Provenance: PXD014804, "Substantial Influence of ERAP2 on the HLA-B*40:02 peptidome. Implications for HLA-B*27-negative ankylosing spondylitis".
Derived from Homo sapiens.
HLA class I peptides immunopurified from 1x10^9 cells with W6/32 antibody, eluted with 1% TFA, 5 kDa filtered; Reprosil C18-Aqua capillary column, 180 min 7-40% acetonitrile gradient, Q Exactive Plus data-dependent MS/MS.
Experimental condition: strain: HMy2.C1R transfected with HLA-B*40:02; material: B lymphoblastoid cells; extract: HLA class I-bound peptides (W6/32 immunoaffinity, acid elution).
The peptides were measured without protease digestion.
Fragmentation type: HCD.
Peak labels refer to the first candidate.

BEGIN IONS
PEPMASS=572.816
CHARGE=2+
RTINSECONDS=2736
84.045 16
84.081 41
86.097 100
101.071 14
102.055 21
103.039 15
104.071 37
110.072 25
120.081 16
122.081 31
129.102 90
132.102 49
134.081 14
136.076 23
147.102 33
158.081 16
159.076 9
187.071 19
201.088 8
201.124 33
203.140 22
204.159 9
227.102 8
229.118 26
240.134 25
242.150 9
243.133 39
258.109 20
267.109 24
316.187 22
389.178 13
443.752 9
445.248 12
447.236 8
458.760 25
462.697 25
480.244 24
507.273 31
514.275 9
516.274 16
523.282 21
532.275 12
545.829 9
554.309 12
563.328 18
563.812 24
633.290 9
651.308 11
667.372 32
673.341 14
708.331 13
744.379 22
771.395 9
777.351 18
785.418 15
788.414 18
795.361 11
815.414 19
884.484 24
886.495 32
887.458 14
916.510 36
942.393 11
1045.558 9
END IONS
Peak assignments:
132.10  y1 +L
788.41  y6
916.51  y7 +K
458.76  y7++
1045.56  y8 +E
523.28  y8++
229.12  b2 +VE
771.40  b6
884.48  b7 +L
507.27  b8++ +E
243.13  y2-H2O
514.28  y8-H2O++
201.12  a2
563.81  p-H2O++
84.05  E-H2O immonium
84.08  K-NH3 immonium
86.10  L/I immonium
102.06  E immonium
Candidates: {"VEKERELEL": "secure"}
Modified residues: none; Formula: C49H85N13O18; Bonds covered: 6 of 8; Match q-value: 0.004; Protein match: Coiled-coil domain-containing protein 69 (CCDC69, A6NI79); Precursor neutral mass: 1143.617 Da; Stretches of unproven order: E4-E6